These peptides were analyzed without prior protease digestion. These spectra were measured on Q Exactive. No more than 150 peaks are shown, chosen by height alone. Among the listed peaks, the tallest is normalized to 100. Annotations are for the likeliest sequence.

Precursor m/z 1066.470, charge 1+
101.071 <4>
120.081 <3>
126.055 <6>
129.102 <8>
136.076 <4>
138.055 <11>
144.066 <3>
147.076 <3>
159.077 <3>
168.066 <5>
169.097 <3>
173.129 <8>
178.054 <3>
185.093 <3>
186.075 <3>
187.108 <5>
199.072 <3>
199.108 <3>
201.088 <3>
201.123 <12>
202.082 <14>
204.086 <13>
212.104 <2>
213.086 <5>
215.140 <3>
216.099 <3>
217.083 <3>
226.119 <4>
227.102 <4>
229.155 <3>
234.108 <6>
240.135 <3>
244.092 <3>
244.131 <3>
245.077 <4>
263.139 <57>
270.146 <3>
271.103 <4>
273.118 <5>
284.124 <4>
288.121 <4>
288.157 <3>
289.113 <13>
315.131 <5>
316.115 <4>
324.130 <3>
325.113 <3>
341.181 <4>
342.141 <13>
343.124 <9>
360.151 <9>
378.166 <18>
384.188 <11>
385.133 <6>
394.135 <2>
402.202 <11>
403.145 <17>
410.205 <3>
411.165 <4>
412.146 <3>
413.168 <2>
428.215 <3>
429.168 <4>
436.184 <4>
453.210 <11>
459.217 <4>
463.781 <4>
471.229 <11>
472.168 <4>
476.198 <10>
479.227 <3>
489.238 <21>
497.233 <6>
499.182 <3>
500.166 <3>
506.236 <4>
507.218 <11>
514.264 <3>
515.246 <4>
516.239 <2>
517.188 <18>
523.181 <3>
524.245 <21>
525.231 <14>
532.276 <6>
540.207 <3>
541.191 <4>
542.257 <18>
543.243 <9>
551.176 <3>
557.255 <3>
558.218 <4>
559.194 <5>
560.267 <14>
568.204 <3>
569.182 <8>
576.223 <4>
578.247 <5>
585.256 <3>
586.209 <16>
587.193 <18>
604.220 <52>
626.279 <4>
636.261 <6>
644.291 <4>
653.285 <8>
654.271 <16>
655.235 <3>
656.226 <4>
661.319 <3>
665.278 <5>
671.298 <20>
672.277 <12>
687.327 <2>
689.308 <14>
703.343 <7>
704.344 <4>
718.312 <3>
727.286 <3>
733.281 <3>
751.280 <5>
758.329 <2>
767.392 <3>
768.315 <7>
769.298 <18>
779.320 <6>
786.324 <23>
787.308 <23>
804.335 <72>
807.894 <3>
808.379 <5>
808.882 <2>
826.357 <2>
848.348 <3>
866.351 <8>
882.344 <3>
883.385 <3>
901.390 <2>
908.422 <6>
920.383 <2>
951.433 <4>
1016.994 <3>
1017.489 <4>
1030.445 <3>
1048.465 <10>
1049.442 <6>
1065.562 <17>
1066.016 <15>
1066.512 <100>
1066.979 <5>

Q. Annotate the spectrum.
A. y2 263.139, y3 378.166, y5 578.247, y6 665.278, y7 779.320, y8 866.351, b2 201.123, b3 288.157, b4 402.202, b6 560.267, b7 689.308, b8 804.335, b9 901.390, y8-H2O 848.348, b6-H2O 542.257, b6-NH3 543.243, b7-H2O 671.298, b7-NH3 672.277, b8-H2O 786.324, b8-NH3 787.308, b9-H2O 883.385, a2 173.129, a6 532.276, a7 661.319, parent-H2O 1048.465, parent-NH3 1049.442, internal SA 159.077, internal DP-CO 185.093, internal AE 201.088, internal SN 202.082, internal DP 213.086, internal ED-CO 217.083, internal ED 245.077, internal SNS-H2O 271.103, internal NSA 273.118, internal SAE 288.121, internal SNS 289.113, internal AED 316.115, internal SNSA 360.151, internal SAED 403.145, internal AEDP 413.168, immonium F 120.081

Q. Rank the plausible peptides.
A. SISNSAEDPF - near certain, 99%